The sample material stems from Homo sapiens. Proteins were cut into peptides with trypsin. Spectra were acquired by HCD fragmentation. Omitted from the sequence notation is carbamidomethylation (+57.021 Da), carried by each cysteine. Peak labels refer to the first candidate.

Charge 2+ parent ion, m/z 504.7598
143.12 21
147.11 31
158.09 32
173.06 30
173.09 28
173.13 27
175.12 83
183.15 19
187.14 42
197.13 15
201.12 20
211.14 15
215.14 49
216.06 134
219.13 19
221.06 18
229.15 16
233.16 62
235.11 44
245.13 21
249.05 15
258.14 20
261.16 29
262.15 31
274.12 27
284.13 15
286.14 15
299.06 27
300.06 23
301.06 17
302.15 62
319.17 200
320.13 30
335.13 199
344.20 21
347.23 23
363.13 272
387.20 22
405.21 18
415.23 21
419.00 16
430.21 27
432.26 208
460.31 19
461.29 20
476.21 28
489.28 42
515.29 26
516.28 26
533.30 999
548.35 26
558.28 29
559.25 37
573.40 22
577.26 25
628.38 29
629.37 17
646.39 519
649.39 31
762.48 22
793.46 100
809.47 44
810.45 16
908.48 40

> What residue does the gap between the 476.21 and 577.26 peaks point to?
Gap of 101.05 observed, consistent with residue mass 101.05 for threonine (T).

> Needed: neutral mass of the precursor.
In daltons, 1007.505, from (m/z − 1.00728) × 2.

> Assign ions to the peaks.
y1-NH3 = 158.09, y1 = 175.12, internal IT-CO = 187.14, internal IT-H2O = 197.13, internal IT = 215.14, b2 = 216.06, internal FI-CO = 233.16, y2-NH3 = 245.13, internal IGS = 258.14, internal FI = 261.16, y2 = 262.15, y3-NH3 = 302.15, y3 = 319.17, a3 = 335.13, b3 = 363.13, y4-NH3 = 415.23, y4 = 432.26, b4 = 476.21, y5-H2O = 515.29, y5 = 533.30, b5-H2O = 559.25, b5 = 577.26, y6-H2O = 628.38, y6-NH3 = 629.37, y6 = 646.39, y7 = 793.46, y8 = 908.48

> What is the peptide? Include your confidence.
1) (+43.01)-GDFITIGSR (high)